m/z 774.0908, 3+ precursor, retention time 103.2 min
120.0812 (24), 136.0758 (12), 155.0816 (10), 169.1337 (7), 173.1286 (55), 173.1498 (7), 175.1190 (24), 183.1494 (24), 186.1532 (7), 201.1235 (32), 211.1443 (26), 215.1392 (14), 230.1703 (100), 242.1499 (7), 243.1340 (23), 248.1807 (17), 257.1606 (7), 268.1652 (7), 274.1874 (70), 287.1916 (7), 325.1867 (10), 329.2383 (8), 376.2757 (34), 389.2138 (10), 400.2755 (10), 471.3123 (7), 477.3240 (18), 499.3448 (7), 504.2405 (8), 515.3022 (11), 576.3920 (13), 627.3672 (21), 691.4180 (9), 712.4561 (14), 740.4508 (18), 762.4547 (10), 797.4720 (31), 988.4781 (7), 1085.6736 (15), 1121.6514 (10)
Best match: TVLELQYVLDK[TMT6plex]LGDDDVR (prob. 0.85)
Modifications: a TMT 6/10/11-plex tag on K11
Chemical formula: C100[13C]4H171N24[15N]O34
Precursor error: -0.8 ppm
Share of listed intensity explained: 42%
Cleavages seen: 5 of 17
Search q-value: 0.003
Protein's organism: Mus musculus
Observed mass: 2319.251 Da
Order not shown by the fragments: T1-V2, L3-D14
What each peak is:
120.0812 24 unknown
136.0758 12 Imm-Y
155.0816 10 unknown
169.1337 7 unknown
173.1286 55 a2
173.1498 7 unknown
175.1190 24 y1
183.1494 24 unknown
186.1532 7 unknown
201.1235 32 b2
211.1443 26 unknown
215.1392 14 unknown
230.1703 100 cleaved tag
242.1499 7 unknown
243.1340 23 unknown
248.1807 17 unknown
257.1606 7 y2-NH3
268.1652 7 unknown
274.1874 70 y2
287.1916 7 unknown
325.1867 10 unknown
329.2383 8 unknown
376.2757 34 unknown
389.2138 10 y3
400.2755 10 unknown
471.3123 7 unknown
477.3240 18 unknown
499.3448 7 unknown
504.2405 8 y4
515.3022 11 unknown
576.3920 13 unknown
627.3672 21 unknown
691.4180 9 unknown
712.4561 14 unknown
740.4508 18 unknown
762.4547 10 unknown
797.4720 31 unknown
988.4781 7 unknown
1085.6736 15 unknown
1121.6514 10 unknown

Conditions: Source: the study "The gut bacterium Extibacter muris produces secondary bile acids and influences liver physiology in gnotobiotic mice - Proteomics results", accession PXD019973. Sampled organism(s): Mus musculus. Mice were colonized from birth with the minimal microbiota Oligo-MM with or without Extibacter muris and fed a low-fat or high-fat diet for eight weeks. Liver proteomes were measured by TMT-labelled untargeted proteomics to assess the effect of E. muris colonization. Sample details: material: liver. The protein sample was treated with trypsin for digestion. Instrument: Q Exactive HF.